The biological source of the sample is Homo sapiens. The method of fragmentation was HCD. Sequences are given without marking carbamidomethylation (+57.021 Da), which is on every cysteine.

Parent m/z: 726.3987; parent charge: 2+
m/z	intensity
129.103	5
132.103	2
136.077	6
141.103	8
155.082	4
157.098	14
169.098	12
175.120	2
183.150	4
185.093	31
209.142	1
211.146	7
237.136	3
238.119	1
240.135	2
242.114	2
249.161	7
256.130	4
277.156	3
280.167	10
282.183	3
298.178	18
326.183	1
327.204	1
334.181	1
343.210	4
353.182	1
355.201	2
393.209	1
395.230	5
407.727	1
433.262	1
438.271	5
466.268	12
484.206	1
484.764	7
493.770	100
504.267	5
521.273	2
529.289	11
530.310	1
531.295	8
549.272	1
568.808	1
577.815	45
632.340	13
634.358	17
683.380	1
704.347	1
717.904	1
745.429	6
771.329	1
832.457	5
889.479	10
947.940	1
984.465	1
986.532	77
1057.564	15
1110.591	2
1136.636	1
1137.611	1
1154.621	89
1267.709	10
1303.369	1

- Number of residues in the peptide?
  Residue count: 15.

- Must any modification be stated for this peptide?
  No, there is none to report.

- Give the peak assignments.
  175.120: y1 +R, 343.210: y3 +PA, 531.295: y5 +ST, 632.340: y6 +T, 745.429: y7 +L, 832.457: y8 +S, 889.479: y9 +G, 986.532: y10 +P, 493.770: y10^2, 1057.564: y11 +A, 529.289: y11^2, 1154.621: y12 +P, 577.815: y12^2, 1267.709: y13 +L, 634.358: y13^2, 185.093: b2 +SP, 298.178: b3 +L, 395.230: b4 +P, 466.268: b5 +A, 326.183: y3-17, 407.727: y8-18^2, 484.764: y10-18^2, 568.808: y12-18^2, 280.167: b3-18, 157.098: a2, 438.271: a5, 141.103: PA-28 internal, 155.082: PG internal, 169.098: PA internal, 183.150: PL-28 internal, 211.146: PL internal, 242.114: PGS internal, 282.183: LPA internal, 355.201: PGSL internal

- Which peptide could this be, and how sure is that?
  SPLPAPGSLTSTPAR
Confidence in the match: near certain, 99%